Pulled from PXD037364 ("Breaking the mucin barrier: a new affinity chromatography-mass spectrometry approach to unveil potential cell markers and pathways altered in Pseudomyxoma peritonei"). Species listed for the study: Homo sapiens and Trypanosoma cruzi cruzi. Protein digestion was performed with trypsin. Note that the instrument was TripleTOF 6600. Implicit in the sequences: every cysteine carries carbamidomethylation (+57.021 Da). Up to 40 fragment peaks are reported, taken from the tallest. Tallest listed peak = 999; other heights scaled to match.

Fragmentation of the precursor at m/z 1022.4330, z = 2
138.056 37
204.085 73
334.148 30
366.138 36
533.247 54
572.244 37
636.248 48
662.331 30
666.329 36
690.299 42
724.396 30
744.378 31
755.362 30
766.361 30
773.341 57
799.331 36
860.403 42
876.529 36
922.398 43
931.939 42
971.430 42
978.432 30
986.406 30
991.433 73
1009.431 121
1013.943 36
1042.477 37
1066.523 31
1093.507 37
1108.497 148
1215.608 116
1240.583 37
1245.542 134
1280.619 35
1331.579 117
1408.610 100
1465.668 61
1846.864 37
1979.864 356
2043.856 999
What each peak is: 2043.86 = parent; 1108.50 = y9; 1245.54 = y10; 1009.43 = y8; 1408.61 = y11; 773.34 = y12^2+; 533.25 = y4; 636.25 = b5; 922.40 = y7
Peptide: SM[Oxidation]TYHYHVSTCQPTCR
Estimated confidence: 90%
PTMs: oxidation on M2; Elemental formula: C84H126N26O28S3; Calculated mass: 2042.8397 Da; Error: +5.7 ppm; Matched intensity: 50%; From protein: Mucin-5AC (MUC5AC, P98088); Residues: 707-722; Observed mass: 2042.851 Da; Order not fixed by the main ion series: S1-Y4, T10-Q12, P13-R16